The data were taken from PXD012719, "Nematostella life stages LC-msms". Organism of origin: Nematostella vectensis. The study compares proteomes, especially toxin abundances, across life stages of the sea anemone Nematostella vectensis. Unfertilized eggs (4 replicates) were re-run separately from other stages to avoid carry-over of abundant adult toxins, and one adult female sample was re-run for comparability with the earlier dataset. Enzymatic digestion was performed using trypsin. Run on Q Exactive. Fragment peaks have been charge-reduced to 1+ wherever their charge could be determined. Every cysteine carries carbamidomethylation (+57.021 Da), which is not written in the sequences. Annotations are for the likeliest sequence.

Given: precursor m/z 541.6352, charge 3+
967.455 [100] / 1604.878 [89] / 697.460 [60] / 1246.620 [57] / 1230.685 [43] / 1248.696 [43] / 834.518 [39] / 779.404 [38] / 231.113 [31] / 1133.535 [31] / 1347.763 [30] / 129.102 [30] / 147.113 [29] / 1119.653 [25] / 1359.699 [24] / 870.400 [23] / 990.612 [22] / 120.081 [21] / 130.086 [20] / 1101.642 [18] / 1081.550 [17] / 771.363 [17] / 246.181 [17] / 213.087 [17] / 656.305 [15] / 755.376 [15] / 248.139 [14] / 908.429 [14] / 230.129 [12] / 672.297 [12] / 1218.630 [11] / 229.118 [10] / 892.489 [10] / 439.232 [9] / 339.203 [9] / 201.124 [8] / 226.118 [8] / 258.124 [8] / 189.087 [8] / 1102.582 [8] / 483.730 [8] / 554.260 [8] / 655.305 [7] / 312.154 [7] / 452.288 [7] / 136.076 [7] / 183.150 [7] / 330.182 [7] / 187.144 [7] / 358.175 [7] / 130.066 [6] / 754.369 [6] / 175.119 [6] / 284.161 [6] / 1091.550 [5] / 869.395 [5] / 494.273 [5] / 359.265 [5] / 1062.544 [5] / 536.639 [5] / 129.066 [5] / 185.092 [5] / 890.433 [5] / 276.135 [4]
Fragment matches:
  147.113 y1 +K
  246.181 y2 +V
  359.265 y3 +I
  697.460 y6 +PQI
  834.518 y7 +H
  990.612 y9 +GV
  1119.653 y10 +E
  1248.696 y11 +E
  1347.763 y12 +V
  276.135 b2 +QF
  129.102 y1-18
  130.086 y1-17
  1101.642 y10-18
  1230.685 y11-18
  258.124 b2-18
  358.175 b3-17
  672.297 b6-18
  771.363 b7-18
  908.429 b8-18
  1133.535 b10-18
  1246.620 b11-18
  1359.699 b12-18
  248.139 a2
  201.124 int VE-28
  226.118 int PQ
  229.118 int VE
  339.203 int PQI
  452.288 int PQII
  120.081 imm(F)
ID: QFVEEGVHPQIIVK, probability 99%
Precursor mass error: +0.6 ppm; Explained intensity: 55%; Backbone bonds with an ion: 9 of 13; Precursor neutral mass: 1621.884 Da; Residues the ladder does not order: Q1-F2, G6-V7, P9-I11